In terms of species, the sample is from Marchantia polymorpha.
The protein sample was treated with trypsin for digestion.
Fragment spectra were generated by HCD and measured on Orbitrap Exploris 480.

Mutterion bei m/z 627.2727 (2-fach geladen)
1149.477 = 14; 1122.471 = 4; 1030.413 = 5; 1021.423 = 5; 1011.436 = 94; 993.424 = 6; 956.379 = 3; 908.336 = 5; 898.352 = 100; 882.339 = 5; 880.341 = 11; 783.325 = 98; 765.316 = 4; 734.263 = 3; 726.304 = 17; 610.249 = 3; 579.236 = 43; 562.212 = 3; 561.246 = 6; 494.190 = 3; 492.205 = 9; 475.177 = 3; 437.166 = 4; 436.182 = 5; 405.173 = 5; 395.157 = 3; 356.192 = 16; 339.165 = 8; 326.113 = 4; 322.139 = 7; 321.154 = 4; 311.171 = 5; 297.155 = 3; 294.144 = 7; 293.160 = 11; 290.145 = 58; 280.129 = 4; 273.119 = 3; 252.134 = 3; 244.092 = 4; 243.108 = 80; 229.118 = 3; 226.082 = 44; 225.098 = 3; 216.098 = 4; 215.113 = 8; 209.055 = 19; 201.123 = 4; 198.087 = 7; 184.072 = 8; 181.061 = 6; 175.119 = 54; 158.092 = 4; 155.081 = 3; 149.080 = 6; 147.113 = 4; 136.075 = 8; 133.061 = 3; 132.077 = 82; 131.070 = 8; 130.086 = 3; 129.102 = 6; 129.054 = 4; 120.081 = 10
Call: NQLDGFSSDDR
Confidence in the match: high
Modified residues: none
Chemical formula: C50H76N16O22
Share of listed intensity explained: 72%
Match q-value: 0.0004
Source protein: AAA+ ATPase domain-containing protein (AXG93_862s1010, A0A176WJA4)
Peptide ends: one end was not made by the enzyme
Order taken from the database: N1-Q2
Peaks accounted for: 120.081 = F immonium | 158.092 = y1-NH3 | 175.119 = y1 | 201.123 = int. LD-CO | 215.113 = a2 | 225.098 = b2-H2O | 226.082 = b2-NH3 | 229.118 = int. LD | 243.108 = b2 | 273.119 = y2-NH3 | 290.145 = y2 | 322.139 = int. FSS | 339.165 = b3-NH3 | 356.192 = b3 | 405.173 = y3 | 437.166 = int. FSSD | 475.177 = y4-NH3 | 492.205 = y4 | 561.246 = y10-H2O++ | 562.212 = y5-NH3 | 579.236 = y5 | 726.304 = y6 | 765.316 = y7-H2O | 783.325 = y7 | 880.341 = y8-H2O | 898.352 = y8 | 993.424 = y9-H2O | 1011.436 = y9 | 1122.471 = y10-NH3